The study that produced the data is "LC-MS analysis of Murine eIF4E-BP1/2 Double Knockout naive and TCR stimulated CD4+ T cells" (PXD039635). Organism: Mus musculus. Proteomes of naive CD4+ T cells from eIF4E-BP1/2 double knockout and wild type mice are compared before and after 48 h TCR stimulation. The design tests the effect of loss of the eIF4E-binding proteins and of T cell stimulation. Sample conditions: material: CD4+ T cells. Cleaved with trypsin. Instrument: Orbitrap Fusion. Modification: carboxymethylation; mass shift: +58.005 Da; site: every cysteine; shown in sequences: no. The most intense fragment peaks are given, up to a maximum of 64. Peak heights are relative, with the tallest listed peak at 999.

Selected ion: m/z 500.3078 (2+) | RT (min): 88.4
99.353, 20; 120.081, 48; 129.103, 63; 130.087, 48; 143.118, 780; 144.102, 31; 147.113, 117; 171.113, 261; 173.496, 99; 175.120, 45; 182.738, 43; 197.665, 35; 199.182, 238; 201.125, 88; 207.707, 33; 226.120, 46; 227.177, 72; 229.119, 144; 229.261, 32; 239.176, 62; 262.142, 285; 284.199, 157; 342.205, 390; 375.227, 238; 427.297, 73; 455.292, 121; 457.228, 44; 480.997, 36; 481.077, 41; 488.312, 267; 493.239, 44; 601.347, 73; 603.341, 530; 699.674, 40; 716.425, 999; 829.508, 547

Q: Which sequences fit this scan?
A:
#1 GLILDLLDK	0.99

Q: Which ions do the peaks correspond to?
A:
y1-H2O 129.10
y1-NH3 130.09
a2 143.12
y1 147.11
b2 171.11
int. LI-CO 199.18
int. LD-CO 201.13
int. LI 227.18
int. LD 229.12
y2 262.14
b3 284.20
int. ILD 342.21
y3 375.23
int. LILD 455.29
y4 488.31
y5 603.34
y6 716.43
y7 829.51

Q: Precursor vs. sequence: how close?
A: The computed m/z is 500.3079; the error is therefore -0.2 ppm.

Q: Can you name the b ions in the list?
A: b2 and b3.

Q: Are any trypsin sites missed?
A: Missed cleavages: none.

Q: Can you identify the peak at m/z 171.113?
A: The signal at m/z 171.113 is annotated b2: the first 2 residues (GL), charge 1+.